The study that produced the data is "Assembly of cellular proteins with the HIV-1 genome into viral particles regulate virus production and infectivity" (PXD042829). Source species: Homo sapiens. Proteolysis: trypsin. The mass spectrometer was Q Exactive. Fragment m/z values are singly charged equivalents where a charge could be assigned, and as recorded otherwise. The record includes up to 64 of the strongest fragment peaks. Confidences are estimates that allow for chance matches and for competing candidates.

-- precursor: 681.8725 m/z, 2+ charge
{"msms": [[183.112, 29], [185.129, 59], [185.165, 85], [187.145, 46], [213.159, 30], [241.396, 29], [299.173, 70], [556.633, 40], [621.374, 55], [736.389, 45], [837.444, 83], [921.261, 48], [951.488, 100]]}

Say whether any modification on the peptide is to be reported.
The answer is no.

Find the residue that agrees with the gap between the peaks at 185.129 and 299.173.
The observed gap, 114.044, agrees with the residue mass of asparagine (N), 114.043.

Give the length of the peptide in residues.
12 residues long.

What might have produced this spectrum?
{"ALNLNTDFVSLR": "firm, 99%"}

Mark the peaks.
| m/z | ion |
|---|---|
| 621.374 | y5 |
| 736.389 | y6 +D |
| 837.444 | y7 +T |
| 951.488 | y8 +N |
| 185.129 | b2 +AL |
| 299.173 | b3 +N |